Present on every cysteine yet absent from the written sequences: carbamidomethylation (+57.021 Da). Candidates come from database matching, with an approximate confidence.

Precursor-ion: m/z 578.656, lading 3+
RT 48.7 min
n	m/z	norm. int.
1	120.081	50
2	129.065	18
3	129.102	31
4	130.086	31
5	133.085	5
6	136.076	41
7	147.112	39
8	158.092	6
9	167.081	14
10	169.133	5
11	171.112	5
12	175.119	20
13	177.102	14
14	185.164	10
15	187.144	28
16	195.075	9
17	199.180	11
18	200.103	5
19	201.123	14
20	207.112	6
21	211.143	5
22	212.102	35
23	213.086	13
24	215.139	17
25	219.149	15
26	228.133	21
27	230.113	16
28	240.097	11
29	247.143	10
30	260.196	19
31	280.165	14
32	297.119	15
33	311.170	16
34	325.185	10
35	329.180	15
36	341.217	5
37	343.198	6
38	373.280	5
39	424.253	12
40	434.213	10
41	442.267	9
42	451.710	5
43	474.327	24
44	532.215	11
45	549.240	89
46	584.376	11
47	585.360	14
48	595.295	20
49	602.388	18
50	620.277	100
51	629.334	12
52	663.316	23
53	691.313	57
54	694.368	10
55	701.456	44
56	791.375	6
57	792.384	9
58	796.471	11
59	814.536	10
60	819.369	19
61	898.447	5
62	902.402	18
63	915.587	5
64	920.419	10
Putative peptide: RNYDAAQTLVQTLIK
Match probability: 99%
Elemental formula: C76H128N22O24
Explained intensity: 70%
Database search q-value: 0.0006
From protein: Piwi-like protein 1 (XELAEV_18014073mg, A0A974DSV2)
Location: 514-528
Organism: Xenopus laevis
Observed mass: 1732.946 Da
Residues whose order the peaks leave open: R1-Y3
Fragment annotation: y1-H2O 129.102, y1-NH3 130.086, imm(Y) 136.076, y1 147.112, y3^2 187.144, internal AQ 200.103, internal QT-H2O 212.102, internal TL 215.139, internal VQ 228.133, internal QT 230.113, y2 260.196, internal VQT-H2O 311.170, internal QTL-H2O 325.185, internal VQT 329.180, internal LVQ 341.217, internal QTL 343.198, y3 373.280, b3 434.213, internal QTLV 442.267, b8-H2O^2 451.710, y4 474.327, b4-NH3 532.215, b4 549.240, y5-H2O 584.376, y5-NH3 585.360, y5 602.388, b5 620.277, a6 663.316, b6 691.313, y6 701.456, a7 791.375, y7 814.536, b7 819.369, b8-H2O 902.402, y8 915.587, b8 920.419

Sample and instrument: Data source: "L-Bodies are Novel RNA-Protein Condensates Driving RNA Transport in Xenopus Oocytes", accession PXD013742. The sample was prepared from Xenopus laevis. The sample: material: oocyte lysate, cross-linked, size-exclusion void-volume fractions; time: stage II oocyte. The proteins underwent trypsin digestion. The mass spectrometer used for acquisition was Q Exactive.